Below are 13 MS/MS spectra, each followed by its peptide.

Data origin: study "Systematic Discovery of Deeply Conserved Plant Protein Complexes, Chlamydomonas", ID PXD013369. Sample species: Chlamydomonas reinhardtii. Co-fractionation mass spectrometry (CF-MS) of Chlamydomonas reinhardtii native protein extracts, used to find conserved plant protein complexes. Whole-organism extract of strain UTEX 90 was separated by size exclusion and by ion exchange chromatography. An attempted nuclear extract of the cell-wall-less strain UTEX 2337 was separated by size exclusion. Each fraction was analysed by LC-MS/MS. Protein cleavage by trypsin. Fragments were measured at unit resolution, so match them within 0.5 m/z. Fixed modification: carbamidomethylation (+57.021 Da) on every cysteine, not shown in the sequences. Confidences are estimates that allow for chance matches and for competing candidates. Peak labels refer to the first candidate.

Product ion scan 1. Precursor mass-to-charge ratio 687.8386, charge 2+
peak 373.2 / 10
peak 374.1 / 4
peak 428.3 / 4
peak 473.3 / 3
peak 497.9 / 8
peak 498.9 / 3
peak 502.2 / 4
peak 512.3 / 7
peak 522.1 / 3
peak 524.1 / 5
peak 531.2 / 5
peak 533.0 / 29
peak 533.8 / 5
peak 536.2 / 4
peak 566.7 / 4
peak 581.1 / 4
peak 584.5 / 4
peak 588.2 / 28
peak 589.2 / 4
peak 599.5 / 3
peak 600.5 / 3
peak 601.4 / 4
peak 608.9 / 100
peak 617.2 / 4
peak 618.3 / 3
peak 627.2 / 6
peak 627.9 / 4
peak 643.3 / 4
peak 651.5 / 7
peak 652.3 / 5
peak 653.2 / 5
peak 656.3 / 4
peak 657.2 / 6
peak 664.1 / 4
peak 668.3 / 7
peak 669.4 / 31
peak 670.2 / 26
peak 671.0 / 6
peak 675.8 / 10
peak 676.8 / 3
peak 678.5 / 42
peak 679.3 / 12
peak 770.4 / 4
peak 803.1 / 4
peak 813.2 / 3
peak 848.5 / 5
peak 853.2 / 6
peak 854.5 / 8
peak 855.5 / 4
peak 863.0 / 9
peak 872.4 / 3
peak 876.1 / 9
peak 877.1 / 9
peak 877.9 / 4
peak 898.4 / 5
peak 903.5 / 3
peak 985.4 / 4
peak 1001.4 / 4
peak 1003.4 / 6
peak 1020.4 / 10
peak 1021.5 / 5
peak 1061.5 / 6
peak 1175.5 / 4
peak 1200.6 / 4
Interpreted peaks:
ion	m/z
y11++	608.9
precursor-H2O++	678.5
y5	588.2
y9	1020.4
y9-NH3	1003.4
y9 13C	1021.5
y7	848.5
y5 13C	589.2
b12	1200.6
b10	1001.4
y4	473.3
Peptide: ASPVGDLM[Oxidation]DVAQR 99%

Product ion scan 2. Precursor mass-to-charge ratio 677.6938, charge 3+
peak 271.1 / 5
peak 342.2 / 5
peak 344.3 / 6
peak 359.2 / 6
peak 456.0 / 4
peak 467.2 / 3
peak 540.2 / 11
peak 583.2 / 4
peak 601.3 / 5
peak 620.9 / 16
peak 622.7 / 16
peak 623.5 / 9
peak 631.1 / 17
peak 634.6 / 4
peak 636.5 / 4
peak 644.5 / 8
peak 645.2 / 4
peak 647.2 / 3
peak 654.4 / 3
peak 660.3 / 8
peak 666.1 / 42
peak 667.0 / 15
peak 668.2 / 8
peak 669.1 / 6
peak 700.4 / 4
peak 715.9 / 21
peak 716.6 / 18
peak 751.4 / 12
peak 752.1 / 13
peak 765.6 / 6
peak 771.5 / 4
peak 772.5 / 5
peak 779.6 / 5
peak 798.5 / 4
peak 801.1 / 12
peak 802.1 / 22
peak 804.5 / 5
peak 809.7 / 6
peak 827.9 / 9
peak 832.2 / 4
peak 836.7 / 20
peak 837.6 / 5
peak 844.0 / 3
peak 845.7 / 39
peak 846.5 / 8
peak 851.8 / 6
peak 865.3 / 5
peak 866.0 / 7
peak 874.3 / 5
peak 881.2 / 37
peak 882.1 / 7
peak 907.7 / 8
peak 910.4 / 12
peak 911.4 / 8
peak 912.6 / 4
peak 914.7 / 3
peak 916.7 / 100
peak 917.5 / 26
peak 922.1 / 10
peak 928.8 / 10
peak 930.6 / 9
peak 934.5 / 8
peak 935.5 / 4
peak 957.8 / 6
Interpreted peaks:
ion	m/z
y20++	916.7
y14++	666.1
y18++	845.7
y19++	881.2
y17++	802.1
y15++	715.9
y18-H2O++	836.7
y13++	631.1
y16++	751.4
y20-H2O++	907.7
b7	601.3
b3	271.1
b4	342.2
y9-NH3	804.5
b9	771.5
b8	700.4
Peptide: AQAASTAVAPVENGAAPAVAHK 90%

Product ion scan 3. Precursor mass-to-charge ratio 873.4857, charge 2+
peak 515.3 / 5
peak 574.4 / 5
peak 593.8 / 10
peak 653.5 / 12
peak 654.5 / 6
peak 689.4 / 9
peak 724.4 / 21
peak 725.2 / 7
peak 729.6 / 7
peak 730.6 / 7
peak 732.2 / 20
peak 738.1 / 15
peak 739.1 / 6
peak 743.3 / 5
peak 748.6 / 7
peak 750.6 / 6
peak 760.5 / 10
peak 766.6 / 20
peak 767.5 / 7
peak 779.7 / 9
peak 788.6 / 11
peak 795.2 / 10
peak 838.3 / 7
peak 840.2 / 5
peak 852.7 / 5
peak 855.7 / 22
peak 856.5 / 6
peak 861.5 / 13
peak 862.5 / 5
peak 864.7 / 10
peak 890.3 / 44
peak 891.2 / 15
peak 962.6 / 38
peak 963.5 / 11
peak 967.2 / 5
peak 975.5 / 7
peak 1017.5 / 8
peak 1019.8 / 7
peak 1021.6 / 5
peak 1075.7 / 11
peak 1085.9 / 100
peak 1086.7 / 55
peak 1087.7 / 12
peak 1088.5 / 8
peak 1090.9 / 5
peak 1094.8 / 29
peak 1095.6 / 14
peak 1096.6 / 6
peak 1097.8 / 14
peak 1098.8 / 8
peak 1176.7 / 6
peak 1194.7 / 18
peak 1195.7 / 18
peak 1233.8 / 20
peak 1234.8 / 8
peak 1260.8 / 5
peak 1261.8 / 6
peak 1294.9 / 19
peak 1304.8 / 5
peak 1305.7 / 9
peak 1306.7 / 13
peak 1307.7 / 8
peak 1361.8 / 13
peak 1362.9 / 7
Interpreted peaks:
ion	m/z
y10	962.6
y13	1233.8
b9-H2O	766.6
y16++	738.1
y9	861.5
y15	1361.8
b8-H2O	653.5
y10 13C	963.5
y11	1075.7
y17++	788.6
y8	760.5
precursor-H2O++	864.7
y7	689.4
y17-H2O++	779.7
y13 13C	1234.8
y15 13C	1362.9
y12	1176.7
y14	1304.8
y9 13C	862.5
y6	574.4
Peptide: AVTIGAGTITTADGSALVK 99%

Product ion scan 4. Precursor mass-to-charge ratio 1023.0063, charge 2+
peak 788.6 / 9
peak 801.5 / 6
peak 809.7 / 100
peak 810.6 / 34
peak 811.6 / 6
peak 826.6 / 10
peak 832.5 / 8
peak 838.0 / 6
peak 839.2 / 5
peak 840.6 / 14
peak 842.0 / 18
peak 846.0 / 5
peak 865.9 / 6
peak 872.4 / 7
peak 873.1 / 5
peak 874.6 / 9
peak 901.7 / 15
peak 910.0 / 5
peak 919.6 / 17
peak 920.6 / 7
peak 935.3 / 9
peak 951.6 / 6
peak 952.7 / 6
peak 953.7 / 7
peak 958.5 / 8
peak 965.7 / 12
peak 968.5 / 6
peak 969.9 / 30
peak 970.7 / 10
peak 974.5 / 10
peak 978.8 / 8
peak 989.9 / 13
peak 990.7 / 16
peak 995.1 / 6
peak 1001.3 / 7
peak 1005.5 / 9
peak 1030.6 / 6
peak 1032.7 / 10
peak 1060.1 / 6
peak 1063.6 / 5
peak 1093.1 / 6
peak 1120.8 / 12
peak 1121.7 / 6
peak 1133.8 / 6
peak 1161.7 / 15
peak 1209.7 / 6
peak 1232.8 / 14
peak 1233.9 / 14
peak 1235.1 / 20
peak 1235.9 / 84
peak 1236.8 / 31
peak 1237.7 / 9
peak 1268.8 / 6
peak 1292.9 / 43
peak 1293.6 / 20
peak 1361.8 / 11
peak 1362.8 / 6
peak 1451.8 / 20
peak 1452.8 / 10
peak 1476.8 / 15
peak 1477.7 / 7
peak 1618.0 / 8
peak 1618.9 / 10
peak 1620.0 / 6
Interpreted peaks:
ion	m/z
y8	919.6
y10	1161.7
y13	1476.8
y11	1232.8
y12	1361.8
y9	1032.7
y14++	788.6
y7	832.5
y13 13C	1477.7
y8 13C	920.6
y12 13C	1362.8
y15++	846.0
y16++	910.0
Peptide: LLQDVDEAELSAEEAKER 90%

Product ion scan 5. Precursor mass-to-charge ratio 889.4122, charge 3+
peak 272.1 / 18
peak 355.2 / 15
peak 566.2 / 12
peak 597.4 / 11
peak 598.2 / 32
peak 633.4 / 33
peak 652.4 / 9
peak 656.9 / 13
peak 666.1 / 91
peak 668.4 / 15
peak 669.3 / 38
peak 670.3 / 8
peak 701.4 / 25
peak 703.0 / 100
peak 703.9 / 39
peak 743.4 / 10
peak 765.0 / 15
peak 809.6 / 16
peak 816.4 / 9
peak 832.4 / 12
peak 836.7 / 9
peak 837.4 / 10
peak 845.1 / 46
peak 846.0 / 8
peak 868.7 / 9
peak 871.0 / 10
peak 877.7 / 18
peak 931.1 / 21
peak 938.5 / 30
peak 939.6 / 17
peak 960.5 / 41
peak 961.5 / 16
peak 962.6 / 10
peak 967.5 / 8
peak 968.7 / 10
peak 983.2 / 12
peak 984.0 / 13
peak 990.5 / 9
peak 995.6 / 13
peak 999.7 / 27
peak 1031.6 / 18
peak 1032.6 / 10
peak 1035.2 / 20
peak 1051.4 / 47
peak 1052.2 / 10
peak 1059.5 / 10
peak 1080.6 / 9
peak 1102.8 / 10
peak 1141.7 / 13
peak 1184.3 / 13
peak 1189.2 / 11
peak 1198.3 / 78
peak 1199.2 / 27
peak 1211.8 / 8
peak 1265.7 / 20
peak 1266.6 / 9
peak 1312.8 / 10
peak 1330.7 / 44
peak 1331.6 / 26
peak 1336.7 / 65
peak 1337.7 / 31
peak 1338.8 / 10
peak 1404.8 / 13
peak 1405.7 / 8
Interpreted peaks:
ion	m/z
y13++	666.1
b28++	1198.3
b17	1336.7
b21-H2O++	845.1
y13	1330.7
y9	960.5
b16++	633.4
b15++	598.2
b17 13C	1337.7
y22++	999.7
y13 13C	1331.6
y14++	701.4
y23++	1035.2
b16	1265.7
y10	1031.6
y2	272.1
y9 13C	961.5
y26++	1184.3
b27++	1141.7
b28-H2O++	1189.2
y10 13C	1032.6
b10	837.4
y7	743.4
b16 13C	1266.6
b13	1080.6
b8-NH3	652.4
Peptide: QGGGVAQAPAGGEGGAAPTTAGCADDGLPR 90%

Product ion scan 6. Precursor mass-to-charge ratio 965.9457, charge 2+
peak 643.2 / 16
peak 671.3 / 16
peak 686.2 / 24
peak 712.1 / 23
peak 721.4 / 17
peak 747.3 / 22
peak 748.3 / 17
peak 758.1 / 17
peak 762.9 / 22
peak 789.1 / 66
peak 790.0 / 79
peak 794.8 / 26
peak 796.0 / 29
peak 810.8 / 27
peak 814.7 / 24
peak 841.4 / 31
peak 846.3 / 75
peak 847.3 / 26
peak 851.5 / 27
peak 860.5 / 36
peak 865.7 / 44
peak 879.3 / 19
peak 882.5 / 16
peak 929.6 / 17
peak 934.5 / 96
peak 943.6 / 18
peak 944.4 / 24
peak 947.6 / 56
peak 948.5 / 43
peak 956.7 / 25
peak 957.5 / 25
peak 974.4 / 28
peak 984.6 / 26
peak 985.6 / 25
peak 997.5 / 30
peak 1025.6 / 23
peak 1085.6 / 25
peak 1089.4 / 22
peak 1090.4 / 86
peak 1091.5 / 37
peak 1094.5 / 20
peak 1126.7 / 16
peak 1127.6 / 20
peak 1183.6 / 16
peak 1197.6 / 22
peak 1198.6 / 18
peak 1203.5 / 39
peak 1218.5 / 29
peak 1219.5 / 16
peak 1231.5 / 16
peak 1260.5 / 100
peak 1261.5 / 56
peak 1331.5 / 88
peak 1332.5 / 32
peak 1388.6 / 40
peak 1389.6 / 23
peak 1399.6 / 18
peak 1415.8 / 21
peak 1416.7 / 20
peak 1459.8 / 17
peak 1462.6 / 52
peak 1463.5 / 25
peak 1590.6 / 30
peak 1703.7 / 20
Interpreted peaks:
ion	m/z
y10	1260.5
y11	1331.5
y8	1090.4
y6	846.3
y10 13C	1261.5
y12	1462.6
y9	1203.5
y8 13C	1091.5
y11 13C	1332.5
b8	841.4
y13	1590.6
y13++	796.0
y6 13C	847.3
y12 13C	1463.5
b10	1085.6
y7-NH3	944.4
y5	686.2
y14	1703.7
b6	671.3
Peptide: KVLQMAGIEDCYTCSR 99%

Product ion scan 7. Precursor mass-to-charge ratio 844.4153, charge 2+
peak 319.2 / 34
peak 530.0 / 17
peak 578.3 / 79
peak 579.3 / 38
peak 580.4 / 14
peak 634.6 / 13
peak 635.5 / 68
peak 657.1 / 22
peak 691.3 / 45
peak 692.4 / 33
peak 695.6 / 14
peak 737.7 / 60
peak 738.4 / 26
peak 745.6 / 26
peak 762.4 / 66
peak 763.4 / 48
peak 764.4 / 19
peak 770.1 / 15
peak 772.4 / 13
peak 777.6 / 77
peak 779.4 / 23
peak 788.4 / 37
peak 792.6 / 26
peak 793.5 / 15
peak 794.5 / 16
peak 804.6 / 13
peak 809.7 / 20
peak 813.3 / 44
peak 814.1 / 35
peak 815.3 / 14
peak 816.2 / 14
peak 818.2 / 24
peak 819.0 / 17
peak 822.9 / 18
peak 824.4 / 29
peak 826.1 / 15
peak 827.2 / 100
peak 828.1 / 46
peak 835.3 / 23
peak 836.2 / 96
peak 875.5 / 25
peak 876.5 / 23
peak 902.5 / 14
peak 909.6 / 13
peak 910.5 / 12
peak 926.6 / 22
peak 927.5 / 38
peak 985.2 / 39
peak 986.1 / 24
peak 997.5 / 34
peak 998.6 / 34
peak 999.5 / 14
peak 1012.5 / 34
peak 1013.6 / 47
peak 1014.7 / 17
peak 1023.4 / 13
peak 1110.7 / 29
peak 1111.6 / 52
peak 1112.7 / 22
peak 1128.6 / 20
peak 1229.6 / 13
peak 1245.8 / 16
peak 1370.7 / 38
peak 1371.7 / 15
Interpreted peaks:
ion	m/z
precursor-NH3++	836.2
y6	578.3
y8	762.4
y7	691.3
b8	813.3
y6 13C	579.3
y10	1012.5
y3	319.2
b10	997.5
b11	1110.7
y9	875.5
precursor-H2O++	835.3
b9	926.6
Peptide: LTGSTTDHLAIGSDSGR 90%

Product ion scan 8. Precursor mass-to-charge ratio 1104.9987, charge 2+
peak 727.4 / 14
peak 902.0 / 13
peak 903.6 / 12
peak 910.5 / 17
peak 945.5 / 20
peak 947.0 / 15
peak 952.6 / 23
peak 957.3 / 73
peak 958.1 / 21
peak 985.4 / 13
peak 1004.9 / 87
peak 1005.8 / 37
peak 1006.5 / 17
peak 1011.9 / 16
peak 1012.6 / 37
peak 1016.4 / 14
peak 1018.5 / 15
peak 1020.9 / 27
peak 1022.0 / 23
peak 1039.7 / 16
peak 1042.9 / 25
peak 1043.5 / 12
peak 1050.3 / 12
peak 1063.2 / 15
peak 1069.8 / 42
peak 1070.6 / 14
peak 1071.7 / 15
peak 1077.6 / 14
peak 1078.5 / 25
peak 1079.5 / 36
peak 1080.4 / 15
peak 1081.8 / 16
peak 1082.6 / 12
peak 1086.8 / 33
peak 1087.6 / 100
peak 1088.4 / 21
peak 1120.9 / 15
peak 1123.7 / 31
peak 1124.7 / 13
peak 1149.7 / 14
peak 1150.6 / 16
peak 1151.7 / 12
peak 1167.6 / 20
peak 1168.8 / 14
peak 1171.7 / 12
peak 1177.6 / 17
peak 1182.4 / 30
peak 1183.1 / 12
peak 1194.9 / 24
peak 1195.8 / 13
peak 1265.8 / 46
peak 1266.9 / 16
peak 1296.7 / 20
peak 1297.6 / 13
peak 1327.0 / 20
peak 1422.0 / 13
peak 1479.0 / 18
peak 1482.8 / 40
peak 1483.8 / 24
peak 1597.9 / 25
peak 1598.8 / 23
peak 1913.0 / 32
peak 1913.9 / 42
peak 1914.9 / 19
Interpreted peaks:
ion	m/z
y15++	957.3
y15 13C	1913.9
y17++	1069.8
y11	1482.8
y15	1913.0
y12	1597.9
y11 13C	1483.8
y12 13C	1598.8
y10	1296.7
y9	1167.6
y7	910.5
y8	1039.7
y9-NH3	1150.6
b7	727.4
y9 13C	1168.8
y9-H2O	1149.7
y10 13C	1297.6
y9-NH3 13C	1151.7
Peptide: APQPAFDWEQEFENLMEK 99%

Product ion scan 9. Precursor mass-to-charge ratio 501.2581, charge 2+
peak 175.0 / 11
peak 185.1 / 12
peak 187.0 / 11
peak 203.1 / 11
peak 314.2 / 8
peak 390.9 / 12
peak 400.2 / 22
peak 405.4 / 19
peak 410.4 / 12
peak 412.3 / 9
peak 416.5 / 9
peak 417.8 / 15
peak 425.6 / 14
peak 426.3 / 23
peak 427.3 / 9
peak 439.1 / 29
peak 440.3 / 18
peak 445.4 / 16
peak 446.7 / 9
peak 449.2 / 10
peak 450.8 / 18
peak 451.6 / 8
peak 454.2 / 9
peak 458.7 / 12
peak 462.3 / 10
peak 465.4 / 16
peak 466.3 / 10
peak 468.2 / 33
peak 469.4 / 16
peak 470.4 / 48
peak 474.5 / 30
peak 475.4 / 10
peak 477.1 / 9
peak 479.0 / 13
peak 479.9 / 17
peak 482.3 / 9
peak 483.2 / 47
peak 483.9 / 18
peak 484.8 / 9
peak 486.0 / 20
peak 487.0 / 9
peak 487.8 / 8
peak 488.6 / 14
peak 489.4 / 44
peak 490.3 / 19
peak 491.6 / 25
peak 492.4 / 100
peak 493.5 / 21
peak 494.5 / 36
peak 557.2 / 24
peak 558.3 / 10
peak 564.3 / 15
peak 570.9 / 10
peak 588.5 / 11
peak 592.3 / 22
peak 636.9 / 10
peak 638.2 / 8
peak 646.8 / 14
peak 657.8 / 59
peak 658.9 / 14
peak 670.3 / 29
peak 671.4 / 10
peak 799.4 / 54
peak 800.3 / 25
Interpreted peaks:
ion	m/z
precursor-H2O++	492.4
y7	799.4
y6	670.3
y7 13C	800.3
y5	557.2
y4	426.3
b2-H2O	185.1
b2	203.1
a2	175.0
y6 13C	671.4
b3-H2O	314.2
Peptide: TTELMHAAK 99%

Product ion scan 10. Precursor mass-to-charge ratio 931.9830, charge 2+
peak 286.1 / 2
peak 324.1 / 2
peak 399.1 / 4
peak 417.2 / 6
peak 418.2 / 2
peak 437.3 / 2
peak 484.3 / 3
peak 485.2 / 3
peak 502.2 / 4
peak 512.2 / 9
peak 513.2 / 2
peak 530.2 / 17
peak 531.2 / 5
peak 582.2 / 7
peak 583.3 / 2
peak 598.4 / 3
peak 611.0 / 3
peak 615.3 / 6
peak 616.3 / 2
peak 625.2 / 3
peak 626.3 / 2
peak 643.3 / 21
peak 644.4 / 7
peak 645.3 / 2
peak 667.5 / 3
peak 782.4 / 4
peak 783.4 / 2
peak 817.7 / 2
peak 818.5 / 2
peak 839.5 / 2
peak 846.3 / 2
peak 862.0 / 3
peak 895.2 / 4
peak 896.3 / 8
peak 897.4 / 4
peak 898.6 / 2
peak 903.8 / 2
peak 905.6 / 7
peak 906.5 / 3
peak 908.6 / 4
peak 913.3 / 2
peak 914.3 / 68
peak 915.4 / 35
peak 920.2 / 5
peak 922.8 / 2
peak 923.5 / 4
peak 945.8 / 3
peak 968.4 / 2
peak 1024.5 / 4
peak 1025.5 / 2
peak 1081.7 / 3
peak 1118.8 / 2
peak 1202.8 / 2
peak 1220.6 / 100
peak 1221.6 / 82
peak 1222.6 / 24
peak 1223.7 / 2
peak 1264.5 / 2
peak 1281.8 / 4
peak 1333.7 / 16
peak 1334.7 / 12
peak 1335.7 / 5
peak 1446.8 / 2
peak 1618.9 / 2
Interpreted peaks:
ion	m/z
y10	1220.6
y10 13C	1221.6
b6	643.3
b5	530.2
y11	1333.7
y11 13C	1334.7
b5-H2O	512.2
b6 13C	644.4
y4	582.2
b4	417.2
a6	615.3
b5 13C	531.2
y6	782.4
b4-H2O	399.1
a5	502.2
y8	1024.5
b12	1281.8
y10++	611.0
b6-H2O	625.2
b10	1081.7
y11++	667.5
y4 13C	583.3
y8 13C	1025.5
y6 13C	783.4
b8	839.5
b4 13C	418.2
Peptide: MIGDIIPVEITVYEDR 99%

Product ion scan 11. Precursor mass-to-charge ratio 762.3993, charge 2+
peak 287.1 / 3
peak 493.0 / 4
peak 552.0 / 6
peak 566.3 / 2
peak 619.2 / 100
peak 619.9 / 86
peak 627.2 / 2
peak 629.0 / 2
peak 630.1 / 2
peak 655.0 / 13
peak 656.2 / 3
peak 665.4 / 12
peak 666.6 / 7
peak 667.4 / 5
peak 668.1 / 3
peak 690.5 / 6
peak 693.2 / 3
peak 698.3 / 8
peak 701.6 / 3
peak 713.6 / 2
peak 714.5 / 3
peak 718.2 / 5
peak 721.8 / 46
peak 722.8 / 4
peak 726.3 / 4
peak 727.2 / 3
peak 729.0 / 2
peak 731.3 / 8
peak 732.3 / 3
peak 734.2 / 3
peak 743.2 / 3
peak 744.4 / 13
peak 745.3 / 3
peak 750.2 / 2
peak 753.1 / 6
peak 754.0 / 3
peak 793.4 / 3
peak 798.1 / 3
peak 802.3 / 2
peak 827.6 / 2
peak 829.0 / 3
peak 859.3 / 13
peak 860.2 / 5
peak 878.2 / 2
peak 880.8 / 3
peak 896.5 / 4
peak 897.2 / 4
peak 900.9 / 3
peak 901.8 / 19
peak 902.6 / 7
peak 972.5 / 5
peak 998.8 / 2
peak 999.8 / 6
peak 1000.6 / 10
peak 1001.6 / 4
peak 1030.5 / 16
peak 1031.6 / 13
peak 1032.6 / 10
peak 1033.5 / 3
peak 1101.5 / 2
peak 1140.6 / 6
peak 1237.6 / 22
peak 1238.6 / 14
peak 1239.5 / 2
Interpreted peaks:
ion	m/z
y14++	619.2
y14	1237.6
y14 13C	1238.6
y10	859.3
y15++	655.0
b8	665.4
y8	731.3
y13	1140.6
y10 13C	860.2
y11	972.5
b10	793.4
b4	287.1
y8 13C	732.3
y9	802.3
Peptide: GSAAPPALGAGGSANAVR 99%

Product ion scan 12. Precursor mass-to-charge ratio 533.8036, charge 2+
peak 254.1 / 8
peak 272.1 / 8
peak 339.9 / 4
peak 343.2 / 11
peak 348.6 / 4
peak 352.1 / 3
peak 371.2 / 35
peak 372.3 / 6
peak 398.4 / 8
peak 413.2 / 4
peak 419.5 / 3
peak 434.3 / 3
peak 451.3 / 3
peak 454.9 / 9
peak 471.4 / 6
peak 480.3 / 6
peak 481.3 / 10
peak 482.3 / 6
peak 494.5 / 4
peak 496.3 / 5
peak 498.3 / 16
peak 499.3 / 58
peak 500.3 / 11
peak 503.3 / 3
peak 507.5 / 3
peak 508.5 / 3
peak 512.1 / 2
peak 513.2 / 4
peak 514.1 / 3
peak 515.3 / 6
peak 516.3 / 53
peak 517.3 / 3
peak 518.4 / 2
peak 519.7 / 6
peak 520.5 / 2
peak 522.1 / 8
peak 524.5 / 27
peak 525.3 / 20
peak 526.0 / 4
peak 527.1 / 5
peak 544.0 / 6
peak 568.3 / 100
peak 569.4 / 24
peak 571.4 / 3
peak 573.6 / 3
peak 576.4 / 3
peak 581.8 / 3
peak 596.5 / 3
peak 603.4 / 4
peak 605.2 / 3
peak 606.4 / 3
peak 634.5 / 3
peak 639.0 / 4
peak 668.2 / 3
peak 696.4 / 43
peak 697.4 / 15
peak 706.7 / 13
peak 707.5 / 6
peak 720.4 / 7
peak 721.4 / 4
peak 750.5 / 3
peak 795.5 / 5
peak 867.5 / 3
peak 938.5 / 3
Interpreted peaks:
ion	m/z
y6	568.3
b5	499.3
y7	696.4
b4	371.2
y6 13C	569.4
y10++	498.3
y7 13C	697.4
a4	343.2
b5 13C	500.3
b5-H2O	481.3
y9++	454.9
y8++	398.4
b3	272.1
b3-H2O	254.1
b4 13C	372.3
y8	795.5
b8	750.5
Peptide: ASLVQPPGAAR 99%

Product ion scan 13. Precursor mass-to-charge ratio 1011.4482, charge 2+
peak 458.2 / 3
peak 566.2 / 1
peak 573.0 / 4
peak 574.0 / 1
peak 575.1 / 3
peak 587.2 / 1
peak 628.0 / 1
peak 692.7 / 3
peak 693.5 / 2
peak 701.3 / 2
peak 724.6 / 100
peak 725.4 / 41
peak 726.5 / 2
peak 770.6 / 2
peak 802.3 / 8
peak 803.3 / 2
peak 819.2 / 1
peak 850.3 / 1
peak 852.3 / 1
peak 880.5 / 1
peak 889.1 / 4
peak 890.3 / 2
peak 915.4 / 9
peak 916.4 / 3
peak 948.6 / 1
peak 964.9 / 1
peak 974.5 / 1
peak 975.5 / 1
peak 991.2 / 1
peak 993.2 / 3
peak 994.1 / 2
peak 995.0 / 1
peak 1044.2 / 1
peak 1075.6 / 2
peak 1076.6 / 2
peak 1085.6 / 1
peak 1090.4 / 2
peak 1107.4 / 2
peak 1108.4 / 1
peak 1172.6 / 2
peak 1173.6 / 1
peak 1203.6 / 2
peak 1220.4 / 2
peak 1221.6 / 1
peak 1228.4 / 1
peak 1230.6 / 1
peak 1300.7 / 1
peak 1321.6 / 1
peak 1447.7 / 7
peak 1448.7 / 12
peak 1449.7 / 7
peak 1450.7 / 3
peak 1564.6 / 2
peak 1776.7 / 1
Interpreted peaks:
ion	m/z
y8	915.4
y7	802.3
y16++	889.1
y8 13C	916.4
y4	458.2
b10-NH3	1090.4
b11	1220.4
y11	1172.6
b14	1564.6
b10	1107.4
y6	701.3
y7 13C	803.3
y11 13C	1173.6
b10 13C	1108.4
b12	1321.6
b11 13C	1221.6
Peptide: NMSDNCQSAVLTNEPDVK 90%